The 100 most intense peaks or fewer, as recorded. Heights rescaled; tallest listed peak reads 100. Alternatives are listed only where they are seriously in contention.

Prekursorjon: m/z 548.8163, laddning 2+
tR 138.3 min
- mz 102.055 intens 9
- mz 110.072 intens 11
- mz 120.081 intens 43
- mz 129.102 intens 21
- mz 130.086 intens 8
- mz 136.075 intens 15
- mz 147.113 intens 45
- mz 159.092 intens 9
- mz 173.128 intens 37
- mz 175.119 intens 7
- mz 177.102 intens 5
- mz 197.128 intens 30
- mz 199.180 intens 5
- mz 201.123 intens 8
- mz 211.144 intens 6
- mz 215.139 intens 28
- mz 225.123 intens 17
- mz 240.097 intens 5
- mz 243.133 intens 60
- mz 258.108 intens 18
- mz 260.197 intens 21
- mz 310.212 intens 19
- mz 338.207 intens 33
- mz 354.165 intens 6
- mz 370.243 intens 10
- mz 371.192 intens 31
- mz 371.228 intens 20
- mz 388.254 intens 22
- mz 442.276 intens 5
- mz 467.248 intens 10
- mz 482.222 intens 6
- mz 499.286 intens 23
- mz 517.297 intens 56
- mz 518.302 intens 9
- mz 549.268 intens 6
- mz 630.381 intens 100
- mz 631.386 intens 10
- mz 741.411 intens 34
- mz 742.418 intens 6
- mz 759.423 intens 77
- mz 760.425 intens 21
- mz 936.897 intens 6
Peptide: [-17.0265]-QLLELEQIK, 99%
Modified residues: cyclisation to pyroglutamate on the N-terminus; Molecular formula: C50H85N11O16; Backbone bonds with an ion: 7 of 8; Precursor neutral mass: 1095.618 Da; Residues whose order the peaks leave open: Q1-L2
What each peak is:
  147.113 y1 +K
  260.197 y2 +I
  388.254 y3 +Q
  517.297 y4 +E
  630.381 y5 +L
  759.423 y6 +E
  225.123 b2 +[-17.0265]-QL
  338.207 b3 +L
  467.248 b4 +E
  129.102 y1-H2O
  130.086 y1-NH3
  370.243 y3-H2O
  371.228 y3-NH3
  499.286 y4-H2O
  741.411 y6-H2O
  197.128 a2
  310.212 a3
  215.139 LE-CO internal
  240.097 EQ-H2O internal
  243.133 LE internal
  258.108 EQ internal
  371.192 LEQ internal
  102.055 imm(E)
  518.302 y4 isotope
  631.386 y5 isotope
  742.418 y6-H2O isotope
  760.425 y6 isotope

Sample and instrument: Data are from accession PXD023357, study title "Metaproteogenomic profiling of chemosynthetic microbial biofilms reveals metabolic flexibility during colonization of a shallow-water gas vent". Sample conditions: organism: microbial mat metagenome (Epsilon- and Gammaproteobacteria); material: filamentous microbial biofilm; setting: shallow-water marine gas vent, about 3 m depth; extract: total protein, Laemmli buffer and urea, in-gel trypsin digest; method: label-free nanoLC-MS/MS, C18, Q Exactive HF, data-dependent acquisition. The digest was prepared with trypsin.